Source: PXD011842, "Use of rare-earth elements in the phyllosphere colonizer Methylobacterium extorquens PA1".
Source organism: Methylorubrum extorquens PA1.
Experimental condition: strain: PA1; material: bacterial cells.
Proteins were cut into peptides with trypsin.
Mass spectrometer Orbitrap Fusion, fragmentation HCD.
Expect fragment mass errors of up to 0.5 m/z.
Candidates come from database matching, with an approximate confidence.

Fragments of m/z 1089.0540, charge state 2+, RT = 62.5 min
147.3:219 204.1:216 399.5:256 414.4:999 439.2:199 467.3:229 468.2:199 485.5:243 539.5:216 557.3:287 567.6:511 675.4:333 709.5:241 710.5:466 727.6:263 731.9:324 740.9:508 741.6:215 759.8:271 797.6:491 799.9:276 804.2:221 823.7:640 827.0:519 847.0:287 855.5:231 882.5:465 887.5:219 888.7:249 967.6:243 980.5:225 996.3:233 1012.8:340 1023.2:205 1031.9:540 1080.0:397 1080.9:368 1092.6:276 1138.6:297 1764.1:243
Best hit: DAHERPEGMDAGTLIVAPLGK
How sure: 0.99
Other possibilities: none close
Chemical formula: C93H153N27O31S
Error: -0.6 ppm
Intensity explained: 43%
Backbone bonds with an ion: 9 of 20
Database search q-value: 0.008
Protein match: UDP-N-acetylglucosamine 2-epimerase (TK0001_1609, A0A2N9ALI2)
Measured neutral mass: 2176.093 Da
What each peak is:
414.4,y4
1031.9,y20^2+
740.9,b14^2+
797.6,b15^2+
882.5,b17^2+
1080.0,precursor-H2O^2+
1138.6,b10
847.0,b16^2+
727.6,y15-H2O^2+
1764.1,b17
485.5,y5
996.3,y19^2+
467.3,y5-H2O
147.3,y1
204.1,y2